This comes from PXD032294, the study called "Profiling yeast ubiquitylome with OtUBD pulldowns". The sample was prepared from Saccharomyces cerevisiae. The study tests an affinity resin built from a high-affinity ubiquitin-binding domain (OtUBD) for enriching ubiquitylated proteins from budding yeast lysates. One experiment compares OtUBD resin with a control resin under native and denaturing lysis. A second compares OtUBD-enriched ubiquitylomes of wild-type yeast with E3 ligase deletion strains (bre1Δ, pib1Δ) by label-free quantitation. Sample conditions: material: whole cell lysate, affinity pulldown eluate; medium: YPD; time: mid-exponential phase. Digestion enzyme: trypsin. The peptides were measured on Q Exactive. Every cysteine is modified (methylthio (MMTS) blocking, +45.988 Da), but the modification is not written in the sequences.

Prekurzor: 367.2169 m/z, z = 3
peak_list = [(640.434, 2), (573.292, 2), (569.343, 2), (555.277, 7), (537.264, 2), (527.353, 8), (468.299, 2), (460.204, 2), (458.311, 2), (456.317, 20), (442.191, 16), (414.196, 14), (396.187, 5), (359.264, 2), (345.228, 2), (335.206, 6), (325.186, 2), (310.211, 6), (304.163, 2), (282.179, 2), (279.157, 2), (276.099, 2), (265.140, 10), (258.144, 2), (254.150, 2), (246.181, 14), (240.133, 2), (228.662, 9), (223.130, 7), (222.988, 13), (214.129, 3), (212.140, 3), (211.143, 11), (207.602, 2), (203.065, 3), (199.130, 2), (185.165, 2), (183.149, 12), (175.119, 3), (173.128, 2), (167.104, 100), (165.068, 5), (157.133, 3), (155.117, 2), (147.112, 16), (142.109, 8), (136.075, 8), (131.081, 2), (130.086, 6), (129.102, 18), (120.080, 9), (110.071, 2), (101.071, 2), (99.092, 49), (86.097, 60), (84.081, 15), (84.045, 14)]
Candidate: SDGTVLAPIVK, probability 99%
Theoretical neutral mass: 1098.6285 Da; Error: +0.4 ppm; Cleavages seen: 7 of 10
Peak assignments:
  84.08 imm(K-17)
  86.10 imm(L/I)
  129.10 y1-18
  130.09 y1-17
  147.11 y1
  203.07 b2
  228.66 y4^2+
  240.13 internal GTV-18
  246.18 y2
  258.14 internal GTV
  282.18 internal LAP
  310.21 internal PIV
  359.26 y3
  442.19 b5-18
  456.32 y4
  460.20 b5
  527.35 y5
  555.28 b6-18
  573.29 b6
  640.43 y6